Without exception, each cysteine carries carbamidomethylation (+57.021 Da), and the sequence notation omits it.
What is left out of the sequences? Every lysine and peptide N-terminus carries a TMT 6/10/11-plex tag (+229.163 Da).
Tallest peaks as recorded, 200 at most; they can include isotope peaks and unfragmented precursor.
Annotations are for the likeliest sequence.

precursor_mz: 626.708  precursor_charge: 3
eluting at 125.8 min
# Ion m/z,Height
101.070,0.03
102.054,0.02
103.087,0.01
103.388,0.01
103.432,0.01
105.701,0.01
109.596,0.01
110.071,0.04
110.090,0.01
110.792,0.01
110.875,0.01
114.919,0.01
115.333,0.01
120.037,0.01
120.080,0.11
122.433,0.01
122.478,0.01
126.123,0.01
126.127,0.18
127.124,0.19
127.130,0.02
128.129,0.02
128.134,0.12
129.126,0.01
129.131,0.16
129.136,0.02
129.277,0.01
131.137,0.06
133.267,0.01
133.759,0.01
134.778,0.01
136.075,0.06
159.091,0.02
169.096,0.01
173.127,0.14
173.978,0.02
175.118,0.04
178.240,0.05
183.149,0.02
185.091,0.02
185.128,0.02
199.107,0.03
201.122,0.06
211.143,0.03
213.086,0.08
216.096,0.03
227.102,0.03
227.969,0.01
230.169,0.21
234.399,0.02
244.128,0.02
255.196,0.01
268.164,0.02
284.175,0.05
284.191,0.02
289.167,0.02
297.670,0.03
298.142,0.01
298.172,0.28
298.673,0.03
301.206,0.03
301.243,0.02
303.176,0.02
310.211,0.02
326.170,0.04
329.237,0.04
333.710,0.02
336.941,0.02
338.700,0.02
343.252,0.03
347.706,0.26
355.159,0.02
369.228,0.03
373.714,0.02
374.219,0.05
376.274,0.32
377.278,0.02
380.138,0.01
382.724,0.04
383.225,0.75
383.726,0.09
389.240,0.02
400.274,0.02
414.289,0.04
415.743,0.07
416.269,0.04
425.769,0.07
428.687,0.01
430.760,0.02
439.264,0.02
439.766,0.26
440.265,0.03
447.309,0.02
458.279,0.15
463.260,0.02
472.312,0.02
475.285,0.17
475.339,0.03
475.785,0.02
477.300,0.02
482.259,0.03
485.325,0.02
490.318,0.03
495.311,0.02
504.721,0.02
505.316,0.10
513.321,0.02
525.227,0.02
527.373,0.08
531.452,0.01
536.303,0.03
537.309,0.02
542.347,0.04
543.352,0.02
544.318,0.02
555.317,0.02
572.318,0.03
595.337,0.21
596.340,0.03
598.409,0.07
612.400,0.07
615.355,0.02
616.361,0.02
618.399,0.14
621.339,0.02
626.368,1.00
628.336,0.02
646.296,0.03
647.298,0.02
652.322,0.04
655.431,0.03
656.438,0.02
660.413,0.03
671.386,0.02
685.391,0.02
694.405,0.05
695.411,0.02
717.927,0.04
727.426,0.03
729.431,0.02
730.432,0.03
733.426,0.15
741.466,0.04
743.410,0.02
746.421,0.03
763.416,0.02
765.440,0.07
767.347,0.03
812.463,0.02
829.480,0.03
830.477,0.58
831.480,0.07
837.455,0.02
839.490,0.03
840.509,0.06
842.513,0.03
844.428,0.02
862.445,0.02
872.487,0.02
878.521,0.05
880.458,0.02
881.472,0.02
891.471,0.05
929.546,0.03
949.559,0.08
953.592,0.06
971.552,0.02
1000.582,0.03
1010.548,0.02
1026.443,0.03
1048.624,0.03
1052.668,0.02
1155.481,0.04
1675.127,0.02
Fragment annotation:
y1	376.274
y2	505.316
y3	618.399
y4	733.426
y5	830.477
y5^2	415.743
y6	929.546
y7	1000.582
b1	343.252
b2	458.279
b3	595.337
b3^2	298.172
b4	694.405
b4^2	347.706
b5	765.440
b5^2	383.225
b6	878.521
b6^2	439.766
b7	949.559
b7^2	475.285
b8	1048.624
y5-H2O	812.463
b3-H2O^2	289.167
b4-H2O^2	338.700
b5-H2O^2	374.219
b6-H2O^2	430.760
b12-NH3^2	743.410
internal-PD-CO	185.091
internal-AI	185.128
internal-PD	213.086
internal-AVP	268.164
internal-VAI	284.191
internal-PDL	326.170
immonium E	102.054
immonium H	110.071
intact tag	230.169
reporter ion	126.123
reporter ion	126.127
reporter ion	127.124
reporter ion	127.130
reporter ion	128.129
reporter ion	128.134
reporter ion	129.126
reporter ion	129.131
reporter ion	129.136
reporter ion	131.137
b3^2 13C	298.673
y1 13C	377.278
b5^2 13C	383.726
b6^2 13C	440.265
b7^2 13C	475.785
b3 13C	596.340
b4 13C	695.411
y5 13C	831.480
Match: LN(+0.98)HVAIAVPDLEK - almost certain
Calculated monoisotopic mass: 1877.1028 Da
Backbone bonds with an ion: 12 of 12
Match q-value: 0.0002
From protein: VOC domain-containing protein (MCEE, A0ABI7X4Y2)

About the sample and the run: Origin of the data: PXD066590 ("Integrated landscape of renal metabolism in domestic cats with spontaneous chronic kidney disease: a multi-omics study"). Sample origin: Felis catus. Conditions of this sample: material: kidney cortex. For digestion, trypsin was used. Instrument for these spectra: Orbitrap Fusion Lumos.